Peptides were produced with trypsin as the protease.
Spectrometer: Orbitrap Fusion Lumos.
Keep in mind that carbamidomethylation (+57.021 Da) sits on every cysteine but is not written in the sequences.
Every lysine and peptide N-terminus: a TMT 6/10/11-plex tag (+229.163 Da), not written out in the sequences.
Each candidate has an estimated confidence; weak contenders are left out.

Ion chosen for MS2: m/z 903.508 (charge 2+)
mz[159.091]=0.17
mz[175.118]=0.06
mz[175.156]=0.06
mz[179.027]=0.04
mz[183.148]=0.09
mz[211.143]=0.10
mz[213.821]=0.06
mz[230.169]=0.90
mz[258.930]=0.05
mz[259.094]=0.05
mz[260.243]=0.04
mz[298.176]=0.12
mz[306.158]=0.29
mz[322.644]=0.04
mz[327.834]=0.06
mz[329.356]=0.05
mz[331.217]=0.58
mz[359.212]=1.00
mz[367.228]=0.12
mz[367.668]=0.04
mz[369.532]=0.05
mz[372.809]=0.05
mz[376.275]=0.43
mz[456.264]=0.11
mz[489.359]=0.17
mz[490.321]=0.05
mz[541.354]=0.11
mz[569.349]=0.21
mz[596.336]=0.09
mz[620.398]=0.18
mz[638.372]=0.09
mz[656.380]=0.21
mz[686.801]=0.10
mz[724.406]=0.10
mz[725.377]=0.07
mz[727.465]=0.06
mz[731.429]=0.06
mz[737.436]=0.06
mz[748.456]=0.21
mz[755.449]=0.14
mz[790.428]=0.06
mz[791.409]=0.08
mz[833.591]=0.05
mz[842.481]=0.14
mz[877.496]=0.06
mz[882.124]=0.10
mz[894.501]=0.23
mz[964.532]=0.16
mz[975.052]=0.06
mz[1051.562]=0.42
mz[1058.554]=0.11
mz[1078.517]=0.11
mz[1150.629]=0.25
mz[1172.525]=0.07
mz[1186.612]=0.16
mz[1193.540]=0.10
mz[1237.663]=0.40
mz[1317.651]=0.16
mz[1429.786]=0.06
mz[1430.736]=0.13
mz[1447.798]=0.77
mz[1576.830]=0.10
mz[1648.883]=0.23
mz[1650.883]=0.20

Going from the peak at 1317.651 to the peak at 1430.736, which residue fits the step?
The gap equals 113.085 and corresponds to leucine or isoleucine (L/I), which has a residue mass of 113.084.

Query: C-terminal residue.
Lysine (K)

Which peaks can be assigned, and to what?
y(1)+ +K: 376.275
y(2)+ +L: 489.359
y(3)+ +M: 620.398
y(4)+ +Q: 748.456
y(5)+ +E: 877.496
y(6)+ +S: 964.532
y(7)+ +S: 1051.562
y(8)+ +V: 1150.629
y(9)+ +S: 1237.663
y(11)+ +PI: 1447.798
y(11)++: 724.406
b(1)+ +E: 359.212
b(2)+ +P: 456.264
b(3)+ +I: 569.349
b(4)+ +S: 656.380
b(5)+ +V: 755.449
b(6)+ +S: 842.481
b(8)+ +SE: 1058.554
b(9)+ +Q: 1186.612
b(10)+ +M: 1317.651
b(11)+ +L: 1430.736
y(4)-NH3+: 731.429
y(11)-H2O+: 1429.786
b(4)-H2O+: 638.372
b(5)-H2O+: 737.436
a(1)+: 331.217
a(3)+: 541.354
parent-H2O++: 894.501
internal-PI-CO: 183.148
internal-PI: 211.143
internal-PIS: 298.176
whole tag: 230.169

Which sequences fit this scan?
EPISVSSEQMLK
P(correct): 99%

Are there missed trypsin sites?
There are none.